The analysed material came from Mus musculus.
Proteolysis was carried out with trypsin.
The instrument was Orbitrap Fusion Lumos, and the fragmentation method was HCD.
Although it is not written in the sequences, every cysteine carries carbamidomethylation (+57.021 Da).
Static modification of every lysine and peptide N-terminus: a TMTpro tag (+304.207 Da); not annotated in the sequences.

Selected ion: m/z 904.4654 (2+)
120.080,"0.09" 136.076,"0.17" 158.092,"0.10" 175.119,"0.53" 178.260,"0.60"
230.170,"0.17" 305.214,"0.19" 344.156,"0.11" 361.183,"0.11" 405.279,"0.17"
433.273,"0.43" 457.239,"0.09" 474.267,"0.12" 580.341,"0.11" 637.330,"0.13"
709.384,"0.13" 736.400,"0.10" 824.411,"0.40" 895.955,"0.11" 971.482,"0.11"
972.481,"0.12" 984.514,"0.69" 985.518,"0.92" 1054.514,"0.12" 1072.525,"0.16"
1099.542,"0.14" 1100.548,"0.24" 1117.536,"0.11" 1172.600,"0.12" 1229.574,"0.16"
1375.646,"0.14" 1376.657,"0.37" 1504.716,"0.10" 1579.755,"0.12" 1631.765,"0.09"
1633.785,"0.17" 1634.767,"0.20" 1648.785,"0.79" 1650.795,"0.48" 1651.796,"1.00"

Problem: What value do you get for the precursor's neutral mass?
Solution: The value is 1806.916 Da, the product of (m/z − 1.00728) and 2.

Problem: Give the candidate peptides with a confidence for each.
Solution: QFEDFTVYLGER (confidence 99%)

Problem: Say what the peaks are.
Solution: [(120.080, "immonium F"), (136.076, "immonium Y"), (158.092, "y1-NH3"), (175.119, "y1"), (305.214, "tag ion"), (344.156, "y3-NH3"), (361.183, "y3"), (405.279, "a1"), (433.273, "b1"), (457.239, "y4-NH3"), (474.267, "y4"), (580.341, "b2"), (637.330, "y5"), (709.384, "b3"), (736.400, "y6"), (824.411, "b4"), (895.955, "precursor-NH3^2"), (971.482, "b5"), (972.481, "b5 M+1"), (984.514, "y8"), (1054.514, "b6-H2O"), (1072.525, "b6"), (1099.542, "y9"), (1375.646, "y11")]

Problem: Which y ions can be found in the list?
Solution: y1, y3, y4, y5, y6, y8, y9 and y11.